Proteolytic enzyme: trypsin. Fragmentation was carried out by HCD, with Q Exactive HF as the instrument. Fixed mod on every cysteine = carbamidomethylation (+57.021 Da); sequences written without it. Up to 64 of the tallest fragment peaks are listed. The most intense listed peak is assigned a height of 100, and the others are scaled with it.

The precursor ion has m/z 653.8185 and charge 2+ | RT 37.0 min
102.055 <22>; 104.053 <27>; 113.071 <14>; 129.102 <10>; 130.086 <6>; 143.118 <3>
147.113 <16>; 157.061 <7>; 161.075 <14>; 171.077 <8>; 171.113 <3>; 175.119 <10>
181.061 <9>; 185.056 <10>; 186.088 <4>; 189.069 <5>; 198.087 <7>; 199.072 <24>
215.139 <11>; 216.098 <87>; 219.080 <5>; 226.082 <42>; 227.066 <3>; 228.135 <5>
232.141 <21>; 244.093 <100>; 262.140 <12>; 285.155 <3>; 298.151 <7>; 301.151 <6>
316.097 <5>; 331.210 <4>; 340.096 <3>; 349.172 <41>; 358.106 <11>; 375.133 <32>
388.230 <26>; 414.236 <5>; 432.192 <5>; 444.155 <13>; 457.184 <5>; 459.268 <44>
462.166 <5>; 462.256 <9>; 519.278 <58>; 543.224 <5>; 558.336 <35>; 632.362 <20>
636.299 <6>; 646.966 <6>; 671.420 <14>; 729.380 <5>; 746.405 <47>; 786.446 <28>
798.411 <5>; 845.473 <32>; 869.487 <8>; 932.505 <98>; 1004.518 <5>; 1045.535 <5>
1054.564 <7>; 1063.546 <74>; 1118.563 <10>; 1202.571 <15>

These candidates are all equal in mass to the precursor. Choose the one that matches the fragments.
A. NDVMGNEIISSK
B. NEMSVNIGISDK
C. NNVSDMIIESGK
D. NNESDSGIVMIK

B.

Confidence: almost certain, 99%
Peaks accounted for:
imm E	102.055
imm M	104.053
y1-18	129.102
y1-17	130.086
int(IG-28)	143.118
y1	147.113
int(IG)	171.113
a2	216.098
int(MS)	219.080
b2-18	226.082
b2-17	227.066
int(NI)	228.135
b2	244.093
y2	262.140
int(NIG)	285.155
int(SVN)	301.151
y3	349.172
b3-17	358.106
b3	375.133
y8-18^2	414.236
int(MSVN)	432.192
b4-18	444.155
b4	462.166
y4	462.256
y5	519.278
b5-18	543.224
y6	632.362
y7-17	729.380
y7	746.405
y8	845.473
y9	932.505
y10-18	1045.535
y10	1063.546
Probable co-eluting peptide: GMGGAM(+15.99)DLVAGVGR, charge 2, m/z 653.82; its peaks: y1 175.119, b2 189.069, y2 232.141, y3 331.210, y4 388.230, y5 459.268, y6 558.336, y7 671.420, y8 786.446, y10 1004.518, y12 1118.563